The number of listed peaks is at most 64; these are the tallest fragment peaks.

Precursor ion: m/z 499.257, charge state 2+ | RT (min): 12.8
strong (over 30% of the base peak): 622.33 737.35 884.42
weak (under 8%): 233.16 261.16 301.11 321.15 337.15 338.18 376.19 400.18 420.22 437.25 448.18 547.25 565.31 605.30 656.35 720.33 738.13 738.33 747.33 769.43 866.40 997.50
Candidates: {"IFDGQVYR": "secure, 99%"}
Calculated mass: 996.5029 Da
Bond coverage: 6 of 7
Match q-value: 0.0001
Protein match: Protein disulfide-isomerase EUG1 (EUG1, P32474)
Position in protein: 117-124
Observed mass: 996.499 Da
Annotated peaks: 233.16: a2, 261.16: b2, 301.11: internal DGQ, 321.15: y2-NH3, 338.18: y2, 376.19: b3, 400.18: internal DGQV, 420.22: y3-NH3, 437.25: y3, 448.18: internal FDGQ, 565.31: y4, 605.30: y5-NH3, 622.33: y5, 720.33: y6-NH3, 737.35: y6, 866.40: y7-H2O, 884.42: y7, 997.50: parent

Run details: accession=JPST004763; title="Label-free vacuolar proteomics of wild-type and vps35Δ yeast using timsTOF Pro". The sample comes from Saccharomyces cerevisiae. Isolated vacuoles digested with the iST kit; label-free DDA-PASEF on a timsTOF Pro; searched against UniProt yeast with PEAKS Studio X at 1% FDR. Conditions of this sample: strain: BY4741; material: isolated vacuoles; genotype: vps35 deletion; time: stationary phase. The digest was prepared with trypsin. The mass spectrometer was timsTOF Pro.